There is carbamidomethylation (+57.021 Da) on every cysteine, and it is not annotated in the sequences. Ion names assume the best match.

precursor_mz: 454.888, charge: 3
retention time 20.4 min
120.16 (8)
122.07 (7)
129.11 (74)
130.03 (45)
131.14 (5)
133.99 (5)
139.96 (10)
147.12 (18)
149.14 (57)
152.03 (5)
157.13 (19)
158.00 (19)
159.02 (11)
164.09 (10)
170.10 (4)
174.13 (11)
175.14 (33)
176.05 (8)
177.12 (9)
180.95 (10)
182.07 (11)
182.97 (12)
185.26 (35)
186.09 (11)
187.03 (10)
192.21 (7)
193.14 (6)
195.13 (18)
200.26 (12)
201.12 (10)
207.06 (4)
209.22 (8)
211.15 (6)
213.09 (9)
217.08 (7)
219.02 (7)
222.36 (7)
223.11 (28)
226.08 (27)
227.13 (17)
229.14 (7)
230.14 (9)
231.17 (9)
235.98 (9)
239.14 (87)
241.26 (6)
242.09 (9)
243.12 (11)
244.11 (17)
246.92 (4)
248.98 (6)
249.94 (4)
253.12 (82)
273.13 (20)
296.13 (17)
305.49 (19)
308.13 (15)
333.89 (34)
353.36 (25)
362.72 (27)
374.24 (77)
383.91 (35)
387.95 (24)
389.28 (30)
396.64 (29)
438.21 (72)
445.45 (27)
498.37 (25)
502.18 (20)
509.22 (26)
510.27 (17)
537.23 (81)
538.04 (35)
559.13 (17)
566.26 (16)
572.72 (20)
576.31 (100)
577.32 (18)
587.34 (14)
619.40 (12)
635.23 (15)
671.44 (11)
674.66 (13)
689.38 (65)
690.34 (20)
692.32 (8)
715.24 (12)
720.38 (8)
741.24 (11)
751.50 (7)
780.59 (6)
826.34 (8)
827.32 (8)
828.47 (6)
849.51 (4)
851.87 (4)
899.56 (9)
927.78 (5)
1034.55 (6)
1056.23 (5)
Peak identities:
mz,ion
175.14,y1
152.03,y2 2+
374.24,y3
576.31,y5
689.38,y6
826.34,y7
253.12,b2
438.21,b5
537.23,b6
157.13,y1-H2O
296.13,a3
538.04,b6 M+1
577.32,y5 M+1
690.34,y6 M+1
Ranked matches: {"HDAGGVHISDAQR": "confident, 99%"}
Intensity explained: 32%
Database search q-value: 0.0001
Source protein: Arginine deiminase (arcA, I7GE59)
Protein positions: 298-310
Neutral mass: 1361.642 Da

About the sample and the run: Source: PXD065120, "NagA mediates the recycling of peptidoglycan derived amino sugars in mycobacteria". Source organism: Mycolicibacterium smegmatis. Experimental condition: material: whole cells; medium: Middlebrook 7H9; time: mid-exponential phase (OD600 0.8); genotype: wild type. Enzyme used for proteolysis: trypsin. MS instrument: Orbitrap Fusion. Low-resolution MS/MS; allow 0.5 m/z on fragment masses.